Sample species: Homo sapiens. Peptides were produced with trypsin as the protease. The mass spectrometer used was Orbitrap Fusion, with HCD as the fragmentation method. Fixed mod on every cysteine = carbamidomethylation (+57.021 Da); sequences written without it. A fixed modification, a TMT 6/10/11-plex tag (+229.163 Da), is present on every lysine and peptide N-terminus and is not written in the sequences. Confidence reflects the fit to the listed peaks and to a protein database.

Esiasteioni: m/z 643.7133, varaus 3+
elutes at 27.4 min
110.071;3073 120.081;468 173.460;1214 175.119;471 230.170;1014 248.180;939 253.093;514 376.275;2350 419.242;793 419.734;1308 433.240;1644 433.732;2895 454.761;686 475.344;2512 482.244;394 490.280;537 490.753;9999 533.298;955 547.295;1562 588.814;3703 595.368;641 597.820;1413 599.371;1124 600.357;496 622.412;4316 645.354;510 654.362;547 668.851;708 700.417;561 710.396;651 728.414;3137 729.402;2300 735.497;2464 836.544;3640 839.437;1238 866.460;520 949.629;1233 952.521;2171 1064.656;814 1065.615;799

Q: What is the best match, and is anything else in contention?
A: ALGQEHDITLFVK
Chance of being right: 99%
Also possible: nothing close

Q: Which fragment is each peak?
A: 110.071 imm H, 120.081 imm F, 230.170 whole tag, 253.093 internal HD, 376.275 y1, 433.240 b6++, 475.344 y2, 482.244 b7-NH3++, 490.753 b7++, 547.295 b8++, 588.814 b9-H2O++, 597.820 b9++, 599.371 b4, 622.412 y3, 645.354 b10-H2O++, 654.362 b10++, 700.417 a5, 710.396 b5-H2O, 728.414 b5, 735.497 y4, 836.544 y5, 949.629 y6, 1064.656 y7
Another precursor seems to contribute: LEQEHLLEDIAHVR (3+, m/z 644.36): 175.119 y1, 595.368 y5, 600.357 b3, 729.402 b4, 839.437 y7, 866.460 b5, 952.521 y8